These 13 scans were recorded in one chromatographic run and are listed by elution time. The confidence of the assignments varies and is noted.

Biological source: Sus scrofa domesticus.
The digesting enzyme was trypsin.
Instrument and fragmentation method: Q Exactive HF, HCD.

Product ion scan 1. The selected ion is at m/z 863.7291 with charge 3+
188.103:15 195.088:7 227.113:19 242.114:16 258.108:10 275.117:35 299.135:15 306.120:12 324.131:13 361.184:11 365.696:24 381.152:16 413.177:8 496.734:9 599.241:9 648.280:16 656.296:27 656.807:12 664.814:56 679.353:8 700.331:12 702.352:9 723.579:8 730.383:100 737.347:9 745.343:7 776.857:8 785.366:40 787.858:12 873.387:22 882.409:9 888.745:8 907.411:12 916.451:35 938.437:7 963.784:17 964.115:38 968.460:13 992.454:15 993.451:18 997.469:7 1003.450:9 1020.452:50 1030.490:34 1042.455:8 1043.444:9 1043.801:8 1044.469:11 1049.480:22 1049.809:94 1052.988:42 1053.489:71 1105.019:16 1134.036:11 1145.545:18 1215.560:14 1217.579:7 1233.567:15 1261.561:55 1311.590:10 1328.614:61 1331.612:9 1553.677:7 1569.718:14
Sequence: GEHGPP(ox)GPAGFP(ox)GAP(ox)GQNGEP(ox)GAKGER [0.35]
Neutral mass: 2588.165 Da
Fragment matches:
* 361.184 = y3
* 730.383 = y7
* 365.696 = y7^2
* 916.451 = y9
* 1030.490 = y10
* 1215.560 = y12
* 1328.614 = y13
* 664.814 = y13^2
* 700.331 = y14^2
* 1569.718 = y16
* 785.366 = y16^2
* 1105.019 = y23^2
* 324.131 = b3
* 381.152 = b4
* 648.280 = b7
* 873.387 = b10
* 1020.452 = b11
* 1261.561 = b14
* 1311.590 = y13-17
* 656.296 = y13-17^2
* 776.857 = y16-17^2
* 306.120 = b3-18
* 992.454 = a11
* 1233.567 = a14
* 195.088 = internal HG
* 242.114 = internal P(ox)GA
* 299.135 = internal P(ox)GQ
* 413.177 = internal P(ox)GQN
* 599.241 = internal P(ox)GQNGE
* 993.451 = a11 M+1

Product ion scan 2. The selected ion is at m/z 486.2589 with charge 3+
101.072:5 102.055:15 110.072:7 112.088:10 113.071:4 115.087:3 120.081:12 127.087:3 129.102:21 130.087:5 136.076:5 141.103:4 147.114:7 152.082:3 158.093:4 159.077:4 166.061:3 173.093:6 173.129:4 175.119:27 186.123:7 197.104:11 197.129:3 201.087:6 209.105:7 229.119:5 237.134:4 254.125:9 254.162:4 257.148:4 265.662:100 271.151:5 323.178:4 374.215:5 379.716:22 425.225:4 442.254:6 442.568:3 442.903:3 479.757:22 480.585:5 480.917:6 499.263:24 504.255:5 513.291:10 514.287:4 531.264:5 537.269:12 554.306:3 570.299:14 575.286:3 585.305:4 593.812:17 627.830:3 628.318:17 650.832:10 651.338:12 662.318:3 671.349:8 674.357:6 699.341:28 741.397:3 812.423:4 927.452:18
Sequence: (cam)-GRLDAELDAQRR [0.70]
Neutral mass: 1455.755 Da
Fragment matches:
* 175.119 = y1
* 265.662 = y4^2
* 323.178 = y5^2
* 379.716 = y6^2
* 479.757 = y8^2
* 537.269 = y9^2
* 593.812 = y10^2
* 271.151 = b2
* 499.263 = b4
* 570.299 = b5
* 699.341 = b6
* 812.423 = b7
* 927.452 = b8
* 158.093 = y1-17
* 442.254 = y3-17
* 513.291 = y4-17
* 257.148 = y4-17^2
* 628.318 = y5-17
* 741.397 = y6-17
* 254.125 = b2-17
* 671.349 = a6
* 480.585 = prec-17^3
* 173.093 = internal AE-28
* 201.087 = internal AE
* 229.119 = internal LD
* 101.072 = Q immonium
* 102.055 = E immonium
* 112.088 = R-17 immonium
* 480.917 = prec-17^3 M+1

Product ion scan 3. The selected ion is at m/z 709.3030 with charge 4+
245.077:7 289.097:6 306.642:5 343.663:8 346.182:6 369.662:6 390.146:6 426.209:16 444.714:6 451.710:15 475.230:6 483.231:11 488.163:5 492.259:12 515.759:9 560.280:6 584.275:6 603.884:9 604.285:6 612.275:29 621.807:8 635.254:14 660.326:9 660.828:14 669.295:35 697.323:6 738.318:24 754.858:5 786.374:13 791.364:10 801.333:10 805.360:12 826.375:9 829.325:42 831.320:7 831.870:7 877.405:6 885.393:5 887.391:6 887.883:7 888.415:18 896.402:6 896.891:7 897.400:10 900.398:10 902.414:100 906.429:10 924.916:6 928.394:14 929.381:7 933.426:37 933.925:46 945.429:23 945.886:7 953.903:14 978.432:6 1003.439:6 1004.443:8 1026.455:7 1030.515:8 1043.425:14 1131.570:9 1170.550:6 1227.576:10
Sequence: (cam)-RPDGEGC(cam)VDENEC(cam)QTKPGIC(cam)ENGR [0.70]
Neutral mass: 2833.183 Da
Fragment matches:
* 346.182 = y3
* 475.230 = y4
* 635.254 = y5
* 805.360 = y7
* 902.414 = y8
* 451.710 = y8^2
* 1030.515 = y9
* 515.759 = y9^2
* 831.870 = y14^2
* 953.903 = y16^2
* 1003.439 = y17^2
* 426.209 = b3
* 483.231 = b4
* 612.275 = b5
* 306.642 = b5^2
* 669.295 = b6
* 829.325 = b7
* 928.394 = b8
* 1043.425 = b9
* 885.393 = y8-17
* 887.391 = y15-18^2
* 887.883 = y15-17^2
* 584.275 = a5
* 801.333 = a7
* 900.398 = a8
* 245.077 = internal DE
* 289.097 = internal C(cam)Q
* 390.146 = internal C(cam)QT
* 488.163 = internal DENE

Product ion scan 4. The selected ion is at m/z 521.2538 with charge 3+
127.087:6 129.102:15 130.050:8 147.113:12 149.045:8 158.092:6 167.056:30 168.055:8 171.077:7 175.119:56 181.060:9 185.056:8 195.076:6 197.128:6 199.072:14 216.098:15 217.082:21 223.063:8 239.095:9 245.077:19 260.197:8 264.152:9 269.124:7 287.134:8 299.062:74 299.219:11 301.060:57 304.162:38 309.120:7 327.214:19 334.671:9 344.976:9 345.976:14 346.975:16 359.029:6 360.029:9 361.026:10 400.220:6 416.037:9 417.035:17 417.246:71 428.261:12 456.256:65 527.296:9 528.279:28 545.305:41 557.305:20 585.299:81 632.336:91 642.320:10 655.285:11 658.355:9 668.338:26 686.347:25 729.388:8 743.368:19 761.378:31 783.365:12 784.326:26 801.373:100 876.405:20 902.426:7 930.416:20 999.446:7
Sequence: (cam)-RLEETDESQLER [0.70]
Neutral mass: 1560.740 Da
Fragment matches:
* 175.119 = y1
* 304.162 = y2
* 417.246 = y3
* 545.305 = y4
* 632.336 = y5
* 761.378 = y6
* 876.405 = y7
* 327.214 = b2
* 456.256 = b3
* 585.299 = b4
* 686.347 = b5
* 801.373 = b6
* 930.416 = b7
* 158.092 = y1-17
* 287.134 = y2-17
* 400.220 = y3-17
* 527.296 = y4-18
* 528.279 = y4-17
* 264.152 = y4-18^2
* 743.368 = y6-18
* 668.338 = b5-18
* 334.671 = b5-18^2
* 783.365 = b6-18
* 999.446 = b8-18
* 299.219 = a2
* 428.261 = a3
* 557.305 = a4
* 658.355 = a5
* 902.426 = a7
* 199.072 = internal TD-18
* 216.098 = internal SQ
* 217.082 = internal TD
* 245.077 = internal DE

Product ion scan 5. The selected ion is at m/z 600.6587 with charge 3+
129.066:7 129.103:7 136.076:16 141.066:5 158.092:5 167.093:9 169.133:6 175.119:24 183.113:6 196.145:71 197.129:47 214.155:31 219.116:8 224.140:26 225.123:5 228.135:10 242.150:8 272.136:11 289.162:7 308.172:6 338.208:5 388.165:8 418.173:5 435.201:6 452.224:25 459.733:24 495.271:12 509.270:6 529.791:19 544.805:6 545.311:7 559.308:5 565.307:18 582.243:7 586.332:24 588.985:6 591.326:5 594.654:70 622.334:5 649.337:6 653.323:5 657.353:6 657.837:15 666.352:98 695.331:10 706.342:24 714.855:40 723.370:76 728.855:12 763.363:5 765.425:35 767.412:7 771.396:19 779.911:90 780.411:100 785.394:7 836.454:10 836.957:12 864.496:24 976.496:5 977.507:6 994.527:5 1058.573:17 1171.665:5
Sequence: QLLNC(cam)LH(cam)VVTLYNR [0.90]
Neutral mass: 1798.954 Da
Fragment matches:
* 175.119 = y1
* 289.162 = y2
* 452.224 = y3
* 565.307 = y4
* 666.352 = y5
* 765.425 = y6
* 864.496 = y7
* 1058.573 = y8
* 529.791 = y8^2
* 1171.665 = y9
* 586.332 = y9^2
* 723.370 = y11^2
* 779.911 = y12^2
* 836.454 = y13^2
* 242.150 = b2
* 158.092 = y1-17
* 272.136 = y2-17
* 435.201 = y3-17
* 657.837 = y10-17^2
* 714.855 = y11-17^2
* 771.396 = y12-17^2
* 224.140 = b2-18
* 225.123 = b2-17
* 338.208 = b3-17
* 459.733 = b7-18^2
* 509.270 = b8-18^2
* 214.155 = a2
* 594.654 = prec-18^3
* 228.135 = internal LN
* 308.172 = internal LH(cam)
* 388.165 = internal LNC(cam)
* 582.243 = internal NC(cam)LH(cam)
* 136.076 = Y immonium
* 780.411 = y12^2 M+1
* 836.957 = y13^2 M+1

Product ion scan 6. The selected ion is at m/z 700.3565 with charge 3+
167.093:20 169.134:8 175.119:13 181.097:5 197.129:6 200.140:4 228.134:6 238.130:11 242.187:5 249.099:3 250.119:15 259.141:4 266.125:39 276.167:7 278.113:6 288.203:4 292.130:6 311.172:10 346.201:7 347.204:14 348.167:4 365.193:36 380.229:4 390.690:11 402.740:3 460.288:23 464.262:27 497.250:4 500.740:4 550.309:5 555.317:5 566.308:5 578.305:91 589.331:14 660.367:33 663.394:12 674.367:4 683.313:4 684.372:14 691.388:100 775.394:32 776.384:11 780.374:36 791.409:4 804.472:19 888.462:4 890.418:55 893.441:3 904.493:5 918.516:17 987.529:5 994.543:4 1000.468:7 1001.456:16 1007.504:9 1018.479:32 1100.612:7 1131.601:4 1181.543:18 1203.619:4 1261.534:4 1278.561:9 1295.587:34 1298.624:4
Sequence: (cam)-HAVVNLINYQDDAELATR [0.60]; or H(cam)AVVNLINYQDDAELATR [0.15]
The peaks do not settle the modification site.
Neutral mass: 2098.048 Da
Fragment matches, assuming the first:
* 175.119 = y1
* 276.167 = y2
* 347.204 = y3
* 460.288 = y4
* 589.331 = y5
* 660.367 = y6
* 775.394 = y7
* 890.418 = y8
* 1018.479 = y9
* 1181.543 = y10
* 1295.587 = y11
* 266.125 = b2
* 365.193 = b3
* 464.262 = b4
* 578.305 = b5
* 691.388 = b6
* 346.201 = b6^2
* 804.472 = b7
* 402.740 = b7^2
* 918.516 = b8
* 259.141 = y2-17
* 1000.468 = y9-18
* 1001.456 = y9-17
* 500.740 = y9-18^2
* 1278.561 = y11-17
* 674.367 = b6-17
* 167.093 = a1
* 238.130 = a2
* 550.309 = a5
* 663.394 = a6
* 200.140 = internal NL-28
* 228.134 = internal NL
* 250.119 = internal NY-28
* 278.113 = internal NY
* 292.130 = internal YQ

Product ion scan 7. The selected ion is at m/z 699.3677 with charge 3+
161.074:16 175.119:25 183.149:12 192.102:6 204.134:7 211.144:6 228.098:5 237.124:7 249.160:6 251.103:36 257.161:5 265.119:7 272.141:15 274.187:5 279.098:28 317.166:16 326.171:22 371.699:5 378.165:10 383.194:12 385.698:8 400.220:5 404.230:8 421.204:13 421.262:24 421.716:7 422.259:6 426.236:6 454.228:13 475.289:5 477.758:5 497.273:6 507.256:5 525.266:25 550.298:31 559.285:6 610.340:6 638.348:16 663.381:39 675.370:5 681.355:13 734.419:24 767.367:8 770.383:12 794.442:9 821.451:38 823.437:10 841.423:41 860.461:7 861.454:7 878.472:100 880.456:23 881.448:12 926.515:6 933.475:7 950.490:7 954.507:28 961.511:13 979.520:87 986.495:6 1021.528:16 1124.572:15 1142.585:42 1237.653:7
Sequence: (cam)-MKPLDGAALYTGSALEFVR [0.65]; or MK(cam)PLDGAALYTGSALEFVR [0.05]
The peaks do not settle the modification site.
Neutral mass: 2095.081 Da
Fragment matches, assuming the first:
* 175.119 = y1
* 274.187 = y2
* 550.298 = y4
* 663.381 = y5
* 734.419 = y6
* 821.451 = y7
* 878.472 = y8
* 979.520 = y9
* 1142.585 = y10
* 317.166 = b2
* 770.383 = b7
* 385.698 = b7^2
* 841.423 = b8
* 954.507 = b9
* 477.758 = b9^2
* 559.285 = b10^2
* 257.161 = y2-17
* 404.230 = y3-17
* 860.461 = y8-18
* 861.454 = y8-17
* 961.511 = y9-18
* 1124.572 = y10-18
* 1237.653 = y11-18
* 161.074 = a1
* 926.515 = a9
* 183.149 = internal PL-28
* 211.144 = internal PL
* 237.124 = internal YT-28
* 265.119 = internal YT
* 326.171 = internal PLD
* 383.194 = internal PLDG
* 454.228 = internal PLDGA
* 525.266 = internal PLDGAA

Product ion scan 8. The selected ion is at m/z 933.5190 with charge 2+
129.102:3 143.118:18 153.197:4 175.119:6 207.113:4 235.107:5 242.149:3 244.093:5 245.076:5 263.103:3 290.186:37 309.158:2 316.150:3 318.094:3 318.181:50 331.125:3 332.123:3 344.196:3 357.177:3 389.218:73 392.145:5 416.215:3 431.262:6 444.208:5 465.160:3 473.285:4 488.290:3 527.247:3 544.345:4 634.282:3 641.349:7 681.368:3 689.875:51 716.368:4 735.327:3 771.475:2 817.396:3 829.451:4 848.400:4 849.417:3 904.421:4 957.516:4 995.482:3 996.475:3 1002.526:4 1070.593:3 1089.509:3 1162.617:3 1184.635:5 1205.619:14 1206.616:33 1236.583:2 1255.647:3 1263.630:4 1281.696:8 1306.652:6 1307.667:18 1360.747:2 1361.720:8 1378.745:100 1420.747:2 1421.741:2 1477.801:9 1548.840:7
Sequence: (cam)-LFAVPPNLQLNEQGLR [0.70]
Neutral mass: 1865.023 Da
Fragment matches:
* 175.119 = y1
* 473.285 = y4
* 716.368 = y6
* 829.451 = y7
* 957.516 = y8
* 1070.593 = y9
* 1184.635 = y10
* 1281.696 = y11
* 641.349 = y11^2
* 1378.745 = y12
* 689.875 = y12^2
* 1477.801 = y13
* 1548.840 = y14
* 318.181 = b2
* 389.218 = b3
* 488.290 = b4
* 1360.747 = y12-18
* 1361.720 = y12-17
* 681.368 = y12-17^2
* 143.118 = a1
* 290.186 = a2
* 242.149 = internal LQ
* 244.093 = internal NE
* 309.158 = internal PPN
* 357.177 = internal LNE

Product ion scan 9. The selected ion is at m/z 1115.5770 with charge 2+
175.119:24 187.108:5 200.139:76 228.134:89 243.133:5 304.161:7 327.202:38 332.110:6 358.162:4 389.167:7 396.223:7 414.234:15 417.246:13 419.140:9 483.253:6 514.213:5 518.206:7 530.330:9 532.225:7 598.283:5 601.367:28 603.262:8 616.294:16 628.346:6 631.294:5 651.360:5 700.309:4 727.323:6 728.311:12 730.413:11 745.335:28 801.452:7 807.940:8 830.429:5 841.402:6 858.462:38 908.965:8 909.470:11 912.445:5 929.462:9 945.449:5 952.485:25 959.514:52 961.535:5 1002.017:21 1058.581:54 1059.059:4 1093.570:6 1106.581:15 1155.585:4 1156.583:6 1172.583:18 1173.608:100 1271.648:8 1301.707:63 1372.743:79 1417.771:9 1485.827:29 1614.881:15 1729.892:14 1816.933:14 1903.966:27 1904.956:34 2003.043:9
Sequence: (cam)-GLVSSDELAKDVTGAEALLER [0.35]
Neutral mass: 2229.139 Da
Fragment matches:
* 175.119 = y1
* 304.161 = y2
* 417.246 = y3
* 530.330 = y4
* 601.367 = y5
* 730.413 = y6
* 801.452 = y7
* 858.462 = y8
* 959.514 = y9
* 1058.581 = y10
* 1173.608 = y11
* 1301.707 = y12
* 651.360 = y12^2
* 1372.743 = y13
* 1485.827 = y14
* 1614.881 = y15
* 807.940 = y15^2
* 1729.892 = y16
* 1816.933 = y17
* 908.965 = y17^2
* 1903.966 = y18
* 952.485 = y18^2
* 2003.043 = y19
* 1002.017 = y19^2
* 228.134 = b2
* 327.202 = b3
* 414.234 = b4
* 616.294 = b6
* 745.335 = b7
* 929.462 = b9
* 1172.583 = b11
* 1271.648 = b12
* 1156.583 = y11-17
* 396.223 = b4-18
* 483.253 = b5-18
* 598.283 = b6-18
* 727.323 = b7-18
* 200.139 = a2
* 1106.581 = prec-18^2
* 187.108 = internal VS
* 243.133 = internal EL
* 332.110 = internal SDE
* 358.162 = internal DEL
* 389.167 = internal VSSD
* 419.140 = internal SSDE
* 909.470 = y17^2 M+1
* 1904.956 = y18 M+1

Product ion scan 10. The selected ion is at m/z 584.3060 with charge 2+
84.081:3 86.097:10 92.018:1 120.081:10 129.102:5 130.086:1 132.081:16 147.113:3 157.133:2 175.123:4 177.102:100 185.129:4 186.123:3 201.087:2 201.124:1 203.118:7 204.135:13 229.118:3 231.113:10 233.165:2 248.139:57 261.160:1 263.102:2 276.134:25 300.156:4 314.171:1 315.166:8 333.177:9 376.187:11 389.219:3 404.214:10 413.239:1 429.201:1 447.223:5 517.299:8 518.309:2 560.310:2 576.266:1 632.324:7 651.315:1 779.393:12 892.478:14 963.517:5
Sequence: (cam)-FALFDLAEGK [0.85]
Neutral mass: 1166.597 Da
Fragment matches:
* 147.113 = y1
* 204.135 = y2
* 333.177 = y3
* 404.214 = y4
* 517.299 = y5
* 632.324 = y6
* 779.393 = y7
* 892.478 = y8
* 963.517 = y9
* 276.134 = b2
* 389.219 = b3
* 651.315 = b5
* 129.102 = y1-18
* 130.086 = y1-17
* 186.123 = y2-18
* 315.166 = y3-18
* 177.102 = a1
* 248.139 = a2
* 157.133 = internal AL-28
* 185.129 = internal AL
* 201.087 = internal AE
* 201.124 = internal DL-28
* 229.118 = internal DL
* 233.165 = internal LF-28
* 261.160 = internal LF
* 263.102 = internal FD
* 300.156 = internal DLA
* 314.171 = internal LAE
* 376.187 = internal LFD
* 429.201 = internal DLAE
* 447.223 = internal ALFD
* 84.081 = K-17 immonium
* 86.097 = L/I immonium
* 120.081 = F immonium

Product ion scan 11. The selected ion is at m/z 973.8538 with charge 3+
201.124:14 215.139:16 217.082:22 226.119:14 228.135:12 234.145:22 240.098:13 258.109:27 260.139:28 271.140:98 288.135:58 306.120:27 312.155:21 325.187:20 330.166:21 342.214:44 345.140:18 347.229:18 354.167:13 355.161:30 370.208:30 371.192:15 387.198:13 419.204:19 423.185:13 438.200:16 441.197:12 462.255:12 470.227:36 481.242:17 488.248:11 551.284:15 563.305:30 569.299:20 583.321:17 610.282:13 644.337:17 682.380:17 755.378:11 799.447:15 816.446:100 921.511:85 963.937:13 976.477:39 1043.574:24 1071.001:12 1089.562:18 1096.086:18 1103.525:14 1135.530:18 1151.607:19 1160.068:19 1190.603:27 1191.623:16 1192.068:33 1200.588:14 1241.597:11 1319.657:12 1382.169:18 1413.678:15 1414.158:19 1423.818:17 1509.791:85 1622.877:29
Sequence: TWVTLQPEQTILPLVDEALQH(cam)TTTK [0.35]
Neutral mass: 2918.540 Da
Fragment matches:
* 644.337 = y5
* 1200.588 = y10
* 1509.791 = y13
* 1622.877 = y14
* 1096.086 = y19^2
* 288.135 = b2
* 488.248 = b4
* 1151.607 = y20-17^2
* 583.321 = b5-18
* 260.139 = a2
* 355.161 = internal QPE
* 682.380 = internal PEQTIL

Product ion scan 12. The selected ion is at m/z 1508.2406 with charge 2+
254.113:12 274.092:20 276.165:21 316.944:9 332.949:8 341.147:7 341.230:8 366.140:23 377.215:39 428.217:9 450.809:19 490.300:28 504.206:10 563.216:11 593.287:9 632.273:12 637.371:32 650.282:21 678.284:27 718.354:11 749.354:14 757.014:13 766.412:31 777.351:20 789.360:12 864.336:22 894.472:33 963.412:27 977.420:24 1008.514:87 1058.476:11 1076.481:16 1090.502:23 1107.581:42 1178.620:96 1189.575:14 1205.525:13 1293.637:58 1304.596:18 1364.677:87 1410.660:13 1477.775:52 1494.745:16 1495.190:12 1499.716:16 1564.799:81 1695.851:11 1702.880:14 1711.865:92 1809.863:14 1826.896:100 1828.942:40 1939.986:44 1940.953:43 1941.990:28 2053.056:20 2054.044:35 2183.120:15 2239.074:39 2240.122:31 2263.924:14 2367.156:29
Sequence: VPS(fo)SSYGAGELLDFSLADAVNQEFLTTR [0.30]; or VPSS(fo)SYGAGELLDFSLADAVNQEFLTTR [0.30]; or VPSSS(fo)YGAGELLDFSLADAVNQEFLTTR [0.30]
The peaks do not settle the modification site.
Neutral mass: 3014.467 Da
Fragment matches, assuming the first:
* 276.165 = y2
* 377.215 = y3
* 490.300 = y4
* 637.371 = y5
* 766.412 = y6
* 894.472 = y7
* 1008.514 = y8
* 1107.581 = y9
* 1178.620 = y10
* 1293.637 = y11
* 1364.677 = y12
* 1477.775 = y13
* 1564.799 = y14
* 1711.865 = y15
* 1826.896 = y16
* 1939.986 = y17
* 2053.056 = y18
* 2367.156 = y22
* 777.351 = b8
* 963.412 = b10
* 1076.481 = b11
* 1189.575 = b12
* 1304.596 = b13
* 1809.863 = y16-17
* 1058.476 = b11-18
* 1499.716 = prec-17^2
* 2054.044 = y18 M+1

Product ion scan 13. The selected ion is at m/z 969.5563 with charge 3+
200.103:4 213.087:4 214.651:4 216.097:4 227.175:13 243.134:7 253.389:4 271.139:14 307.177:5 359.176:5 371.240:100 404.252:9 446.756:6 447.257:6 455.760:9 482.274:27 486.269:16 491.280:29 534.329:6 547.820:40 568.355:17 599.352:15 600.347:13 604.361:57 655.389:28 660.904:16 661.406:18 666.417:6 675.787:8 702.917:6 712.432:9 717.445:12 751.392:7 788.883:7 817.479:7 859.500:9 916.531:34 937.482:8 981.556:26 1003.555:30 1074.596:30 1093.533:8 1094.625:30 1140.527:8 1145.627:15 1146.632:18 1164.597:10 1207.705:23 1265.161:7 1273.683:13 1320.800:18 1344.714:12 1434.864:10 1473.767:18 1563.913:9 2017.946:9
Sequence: (cam)-RQLLSPGTALILLEAQAASGFLLDPVR [0.70]
Neutral mass: 2905.647 Da
Fragment matches:
* 371.240 = y3
* 486.269 = y4
* 599.352 = y5
* 712.432 = y6
* 859.500 = y7
* 916.531 = y8
* 1003.555 = y9
* 1074.596 = y10
* 1145.627 = y11
* 1273.683 = y12
* 1344.714 = y13
* 1473.767 = y14
* 568.355 = b4
* 655.389 = b5
* 455.760 = b8^2
* 981.556 = b9
* 491.280 = b9^2
* 1094.625 = b10
* 547.820 = b10^2
* 1207.705 = b11
* 604.361 = b11^2
* 1320.800 = b12
* 660.904 = b12^2
* 717.445 = b13^2
* 817.479 = b15^2
* 446.756 = b8-18^2
* 482.274 = b9-18^2
* 200.103 = internal AQ
* 213.087 = internal DP
* 216.097 = internal ASG
* 227.175 = internal LL
* 243.134 = internal LE
* 271.139 = internal AQA
* 447.257 = b8-18^2 M+1
* 661.406 = b12^2 M+1
* 1146.632 = y11 M+1